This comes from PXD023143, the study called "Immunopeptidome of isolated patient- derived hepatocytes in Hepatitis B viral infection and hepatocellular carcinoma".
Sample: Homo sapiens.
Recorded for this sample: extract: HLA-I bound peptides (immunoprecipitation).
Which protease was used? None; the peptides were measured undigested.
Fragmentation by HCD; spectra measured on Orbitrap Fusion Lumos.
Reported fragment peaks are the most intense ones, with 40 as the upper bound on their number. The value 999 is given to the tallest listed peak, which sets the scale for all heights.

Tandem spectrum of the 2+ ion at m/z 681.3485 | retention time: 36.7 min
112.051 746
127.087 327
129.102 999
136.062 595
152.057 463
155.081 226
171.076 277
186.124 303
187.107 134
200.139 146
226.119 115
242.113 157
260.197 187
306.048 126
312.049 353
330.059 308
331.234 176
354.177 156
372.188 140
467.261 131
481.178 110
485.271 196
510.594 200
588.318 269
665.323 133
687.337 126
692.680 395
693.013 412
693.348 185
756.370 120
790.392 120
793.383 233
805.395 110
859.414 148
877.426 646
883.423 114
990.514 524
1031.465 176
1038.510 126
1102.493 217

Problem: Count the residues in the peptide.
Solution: 13 residues long.

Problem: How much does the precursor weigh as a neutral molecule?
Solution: It comes to 1360.682 Da, via (m/z − 1.00728) × 2.

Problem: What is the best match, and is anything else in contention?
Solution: ADGKISEQSDAKL
Certainty: confident, 99%

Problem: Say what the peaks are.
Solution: 260.197 y(2) | 331.234 y(3) | 354.177 b(4)-H2O | 372.188 b(4) | 467.261 b(5)-H2O | 485.271 b(5) | 588.318 y(11) 2+ | 790.392 y(7) | 859.414 y(8)-H2O | 877.426 y(8) | 990.514 y(9) | 1031.465 b(10) | 1102.493 b(11)